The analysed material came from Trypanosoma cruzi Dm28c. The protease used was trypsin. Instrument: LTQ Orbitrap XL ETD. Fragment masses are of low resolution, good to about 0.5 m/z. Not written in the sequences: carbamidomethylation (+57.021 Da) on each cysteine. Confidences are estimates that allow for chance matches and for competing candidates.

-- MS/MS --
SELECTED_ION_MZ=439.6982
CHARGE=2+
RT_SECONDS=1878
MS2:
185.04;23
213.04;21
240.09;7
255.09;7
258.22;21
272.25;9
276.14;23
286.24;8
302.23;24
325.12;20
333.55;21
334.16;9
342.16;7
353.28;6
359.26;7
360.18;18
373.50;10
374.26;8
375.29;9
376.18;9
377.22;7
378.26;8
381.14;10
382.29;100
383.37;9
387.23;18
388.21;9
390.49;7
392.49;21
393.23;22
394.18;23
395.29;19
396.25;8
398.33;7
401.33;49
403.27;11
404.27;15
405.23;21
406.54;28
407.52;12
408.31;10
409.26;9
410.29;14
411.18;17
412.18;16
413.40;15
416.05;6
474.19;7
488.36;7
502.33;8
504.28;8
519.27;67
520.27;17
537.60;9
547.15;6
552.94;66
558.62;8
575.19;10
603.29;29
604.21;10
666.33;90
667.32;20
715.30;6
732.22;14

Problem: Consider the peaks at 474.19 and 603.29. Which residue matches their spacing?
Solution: The difference is 129.10, which corresponds to glutamate (E), residue mass 129.04.

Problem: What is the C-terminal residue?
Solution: K, lysine.

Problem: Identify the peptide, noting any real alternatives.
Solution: DPFNEEK
Posterior probability: 99%

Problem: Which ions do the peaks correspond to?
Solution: y6++ 382.29 | y5+ 666.33 | y4+ 519.27 | b5+ 603.29 | y2+ 276.14 | a2+ 185.04 | y3+ 405.23 | y2-H2O+ 258.22 | b2+ 213.04 | y5+ M+1 667.32 | y3-H2O+ 387.23 | b3+ 360.18 | y4+ M+1 520.27 | b6+ 732.22 | b5+ M+1 604.21 | b3-H2O+ 342.16 | b4+ 474.19 | b6-NH3+ 715.30